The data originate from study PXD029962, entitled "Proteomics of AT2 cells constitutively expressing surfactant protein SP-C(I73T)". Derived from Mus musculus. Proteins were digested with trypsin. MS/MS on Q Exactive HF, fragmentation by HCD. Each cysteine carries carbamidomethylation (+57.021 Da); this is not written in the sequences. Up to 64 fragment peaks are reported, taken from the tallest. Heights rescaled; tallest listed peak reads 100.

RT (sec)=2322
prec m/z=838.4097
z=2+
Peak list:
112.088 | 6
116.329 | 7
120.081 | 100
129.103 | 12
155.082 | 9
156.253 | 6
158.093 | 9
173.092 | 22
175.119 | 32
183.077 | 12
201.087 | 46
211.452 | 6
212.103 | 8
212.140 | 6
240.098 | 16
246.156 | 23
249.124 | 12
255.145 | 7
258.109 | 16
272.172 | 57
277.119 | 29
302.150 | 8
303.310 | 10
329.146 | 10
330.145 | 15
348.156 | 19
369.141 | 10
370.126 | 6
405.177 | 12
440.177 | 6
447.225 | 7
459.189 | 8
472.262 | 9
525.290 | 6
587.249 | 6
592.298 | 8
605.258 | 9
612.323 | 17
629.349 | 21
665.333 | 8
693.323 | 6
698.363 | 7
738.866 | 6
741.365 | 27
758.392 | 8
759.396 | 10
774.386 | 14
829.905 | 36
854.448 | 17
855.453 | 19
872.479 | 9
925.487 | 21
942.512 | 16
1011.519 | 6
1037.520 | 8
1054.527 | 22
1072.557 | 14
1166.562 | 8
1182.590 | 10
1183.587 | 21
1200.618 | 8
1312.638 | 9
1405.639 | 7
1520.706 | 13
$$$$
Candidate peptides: {"EAFEQEAIESNRPR": "99%"}
Chemical formula: C70H110N22O26 | Matched intensity: 66% | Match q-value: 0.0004 | Observed mass: 1674.805 Da
Peaks accounted for: immonium R-NH3 at 112.088, immonium F at 120.081, y1-NH3 at 158.093, a2 at 173.092, y1 at 175.119, b2-H2O at 183.077, b2 at 201.087, EQ-H2O internal at 240.098, FE-CO internal at 249.124, y2-NH3 at 255.145, EQ internal at 258.109, y2 at 272.172, FE internal at 277.119, QEA internal at 329.146, b3-H2O at 330.145, b3 at 348.156, FEQ internal at 405.177, b4-H2O at 459.189, y4-NH3 at 525.290, b5-H2O at 587.249, b5 at 605.258, y5-NH3 at 612.323, y5 at 629.349, y6-NH3 at 741.365, y6 at 758.392, y7-NH3 at 854.448, y7-NH3 13C at 855.453, y8-NH3 at 925.487, y8 at 942.512, y9-NH3 at 1054.527, y10-NH3 at 1182.590